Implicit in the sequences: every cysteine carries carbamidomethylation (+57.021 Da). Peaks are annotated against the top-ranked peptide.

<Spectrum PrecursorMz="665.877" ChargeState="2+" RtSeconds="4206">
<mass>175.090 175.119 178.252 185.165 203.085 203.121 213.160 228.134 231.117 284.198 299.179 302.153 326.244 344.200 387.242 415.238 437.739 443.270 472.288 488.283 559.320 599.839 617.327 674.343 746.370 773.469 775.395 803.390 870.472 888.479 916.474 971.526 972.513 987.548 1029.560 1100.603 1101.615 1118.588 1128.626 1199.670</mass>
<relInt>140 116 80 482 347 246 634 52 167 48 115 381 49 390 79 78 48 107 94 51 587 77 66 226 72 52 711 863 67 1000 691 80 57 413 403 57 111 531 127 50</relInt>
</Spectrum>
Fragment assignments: {"y1": 175.119, "y4": 472.288, "y5": 559.320, "y6": 674.343, "y7": 775.395, "y8": 888.479, "y9": 987.548, "y10": 1118.588, "b2": 213.160, "b3": 344.200, "b4": 443.270, "y8-H2O": 870.472, "a2": 185.165, "VM-CO internal": 203.121, "VM internal": 231.117}
ID: LVMVLTDSPSIR
Est. probability: 0.99
Chemical formula: C58H103N15O18S | Explained intensity: 58% | Bond coverage: 8 of 11 | Neutral mass: 1329.739 Da | Residues whose order the peaks leave open: L1-V2, P9-I11
Likely also present: MAVILGEEELAR, 2+, precursor 665.86. Ions: b2 203.085, b3 302.153, b4 415.238, y4 488.283, y5 617.327, y6 746.370, y7 803.390, y8 916.474, y9 1029.560, y10 1128.626, y11 1199.670

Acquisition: Derived from Moorella thermoacetica ATCC 39073. Sample details: strain: ATCC 39073. Digestion of the proteins employed trypsin. The spectra come from Orbitrap Fusion Lumos, and fragmentation was by HCD.